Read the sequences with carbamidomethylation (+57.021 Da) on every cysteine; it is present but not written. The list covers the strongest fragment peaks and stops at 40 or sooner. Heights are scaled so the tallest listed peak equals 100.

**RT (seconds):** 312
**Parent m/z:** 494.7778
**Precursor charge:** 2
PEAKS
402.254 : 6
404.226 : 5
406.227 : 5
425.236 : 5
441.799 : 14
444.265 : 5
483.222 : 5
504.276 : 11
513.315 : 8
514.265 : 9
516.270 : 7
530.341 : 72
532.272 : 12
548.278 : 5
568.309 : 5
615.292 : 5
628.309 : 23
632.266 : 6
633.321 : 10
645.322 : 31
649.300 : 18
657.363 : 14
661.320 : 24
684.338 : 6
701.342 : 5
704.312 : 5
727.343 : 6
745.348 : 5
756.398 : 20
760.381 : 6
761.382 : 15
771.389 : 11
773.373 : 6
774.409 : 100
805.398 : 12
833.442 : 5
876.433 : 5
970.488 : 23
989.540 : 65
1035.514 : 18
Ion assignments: 774.409 is y8; 514.265 is b5; 756.398 is y8-18
What it could be:
1. TLPAMLGTGK, 0.60
Measured neutral mass: 987.541 Da

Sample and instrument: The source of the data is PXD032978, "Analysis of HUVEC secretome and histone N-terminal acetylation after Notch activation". Biological source: Homo sapiens. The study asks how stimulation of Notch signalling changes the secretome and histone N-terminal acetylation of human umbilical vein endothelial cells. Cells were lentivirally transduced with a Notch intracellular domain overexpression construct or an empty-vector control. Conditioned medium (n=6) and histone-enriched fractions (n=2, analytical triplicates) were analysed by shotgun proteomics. Experimental condition: strain: HUVEC; method: timsTOF Pro DDA-PASEF positive mode, C18 nanoLC. Digestion: trypsin.